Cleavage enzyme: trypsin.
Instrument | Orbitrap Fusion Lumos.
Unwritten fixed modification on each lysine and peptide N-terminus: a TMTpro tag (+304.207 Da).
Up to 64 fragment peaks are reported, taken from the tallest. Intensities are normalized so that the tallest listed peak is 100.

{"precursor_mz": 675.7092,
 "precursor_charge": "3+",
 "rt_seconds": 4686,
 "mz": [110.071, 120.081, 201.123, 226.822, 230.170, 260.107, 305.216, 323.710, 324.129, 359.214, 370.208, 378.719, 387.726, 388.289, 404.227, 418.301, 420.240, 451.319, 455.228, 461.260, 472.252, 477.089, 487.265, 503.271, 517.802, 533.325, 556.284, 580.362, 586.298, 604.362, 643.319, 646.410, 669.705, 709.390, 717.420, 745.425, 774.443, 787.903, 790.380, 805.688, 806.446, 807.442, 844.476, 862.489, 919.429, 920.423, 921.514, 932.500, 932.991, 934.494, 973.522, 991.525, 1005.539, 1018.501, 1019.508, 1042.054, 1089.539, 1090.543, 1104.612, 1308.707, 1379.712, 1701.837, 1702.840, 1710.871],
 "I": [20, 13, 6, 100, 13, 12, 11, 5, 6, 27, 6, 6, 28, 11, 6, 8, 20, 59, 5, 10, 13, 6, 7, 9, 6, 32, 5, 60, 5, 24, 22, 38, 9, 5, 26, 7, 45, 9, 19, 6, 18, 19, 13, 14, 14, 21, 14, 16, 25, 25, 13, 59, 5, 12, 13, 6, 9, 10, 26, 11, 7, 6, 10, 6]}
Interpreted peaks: 451.319 is y1, 580.362 is y2, 717.420 is y3, 359.214 is y3++, 774.443 is y4, 387.726 is y4++, 921.514 is y5, 461.260 is y5++, 517.802 is y6++, 1379.712 is y9, 420.240 is b1, 533.325 is b2, 646.410 is b3, 862.489 is b5, 991.525 is b6, 1104.612 is b7, 1308.707 is b9, 787.903 is b11++, 378.719 is y4-H2O++, 844.476 is b5-H2O, 973.522 is b6-H2O, 669.705 is precursor-H2O+++, 324.129 is internal GHE, 110.071 is imm. H, 120.081 is imm. F, 305.216 is intact tag
Proposed sequence: DLIESELFGHEK
Match confidence: 99%
PTMs: only the fixed ones
Explained intensity: 53%